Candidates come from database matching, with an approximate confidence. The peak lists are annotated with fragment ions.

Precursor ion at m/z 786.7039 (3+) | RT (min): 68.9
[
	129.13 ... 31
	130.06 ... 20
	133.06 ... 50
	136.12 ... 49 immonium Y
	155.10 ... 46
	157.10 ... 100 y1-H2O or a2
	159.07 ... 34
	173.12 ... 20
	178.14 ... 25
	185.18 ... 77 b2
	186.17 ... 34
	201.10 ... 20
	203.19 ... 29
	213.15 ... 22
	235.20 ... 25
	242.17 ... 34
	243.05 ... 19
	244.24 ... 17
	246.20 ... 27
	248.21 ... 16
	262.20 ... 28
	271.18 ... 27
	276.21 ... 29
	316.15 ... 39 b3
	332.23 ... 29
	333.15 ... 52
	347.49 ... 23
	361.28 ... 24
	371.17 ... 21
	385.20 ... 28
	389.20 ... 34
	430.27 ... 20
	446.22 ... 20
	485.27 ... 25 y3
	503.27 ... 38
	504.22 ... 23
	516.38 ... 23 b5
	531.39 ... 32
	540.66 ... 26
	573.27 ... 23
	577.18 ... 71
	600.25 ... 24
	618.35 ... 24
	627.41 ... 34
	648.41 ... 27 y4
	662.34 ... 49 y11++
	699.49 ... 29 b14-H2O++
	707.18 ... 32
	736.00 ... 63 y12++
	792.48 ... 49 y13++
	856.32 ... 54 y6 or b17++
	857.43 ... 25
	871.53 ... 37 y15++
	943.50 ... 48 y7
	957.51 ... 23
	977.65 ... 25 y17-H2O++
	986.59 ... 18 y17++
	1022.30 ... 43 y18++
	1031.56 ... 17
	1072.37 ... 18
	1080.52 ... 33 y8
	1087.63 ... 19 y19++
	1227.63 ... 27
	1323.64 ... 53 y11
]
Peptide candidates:
#1 ALMAETSAIFGGEHSAHYYFR (confidence 99%)
Formula: C107H152N28O31S
Monoisotopic mass: 2357.0899 Da
Cleavages seen: 12 of 20
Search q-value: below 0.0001
From protein: Phosphomannomutase/phosphoglucomutase (MSMEG_1834, A0QTG6)
Position in protein: 317-337
Taxon: Mycolicibacterium smegmatis
Stretches of unproven order: A1-L2, S7-A8, G11-E13, S15-H17, Y19-R21

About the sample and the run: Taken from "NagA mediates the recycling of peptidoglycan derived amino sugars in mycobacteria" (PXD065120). The biological source of the sample is Mycolicibacterium smegmatis. Conditions of this sample: material: whole cells; medium: Middlebrook 7H9; time: mid-exponential phase (OD600 0.8); genotype: wild type. Protease used: trypsin. Source instrument: Orbitrap Fusion. MS2 resolution: low (0.5 m/z tolerance).